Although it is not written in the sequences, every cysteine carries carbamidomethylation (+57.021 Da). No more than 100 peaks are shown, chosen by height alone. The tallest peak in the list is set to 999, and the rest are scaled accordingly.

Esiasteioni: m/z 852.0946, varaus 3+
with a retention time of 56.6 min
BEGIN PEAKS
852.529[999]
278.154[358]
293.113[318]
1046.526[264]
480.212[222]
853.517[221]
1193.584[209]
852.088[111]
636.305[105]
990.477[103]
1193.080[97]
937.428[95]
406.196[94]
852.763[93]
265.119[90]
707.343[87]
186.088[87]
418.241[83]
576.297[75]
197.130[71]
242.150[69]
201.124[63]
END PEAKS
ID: AVYELLKDRWDDLTEAGVSDMK [90%]
Modified residues: none | Theoretical neutral mass: 2553.2421 Da | Bonds covered: 7 of 21 | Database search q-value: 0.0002 | Source protein: Podocalyxin (Podxl, Q9R0M4) | Residues: 368-389 | Species: Mus musculus | Neutral mass: 2553.262 Da | Stretches of unproven order: A1-E4, L6-L13, T14-E15, G17-V18, S19-D20, M21-K22
Interpreted peaks:
| m/z | ion |
|---|---|
| 278.154 | y2 +MK |
| 480.212 | y4 +SD |
| 636.305 | y6 +GV |
| 707.343 | y7 +A |
| 937.428 | y9 +TE |
| 1046.526 | y18 2+ |
| 576.297 | b5 |
| 852.088 | p 3+ |
| 265.119 | int. YE-CO |
| 293.113 | int. YE |
| 406.196 | int. YEL |

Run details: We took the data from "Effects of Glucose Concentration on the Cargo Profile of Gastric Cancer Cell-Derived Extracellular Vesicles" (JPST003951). The sample originates from Mus musculus. Experimental condition: strain: GAN-KP gastric cancer cells; material: extracellular vesicles from conditioned medium. Digestion: trypsin. Spectrometer: Q Exactive.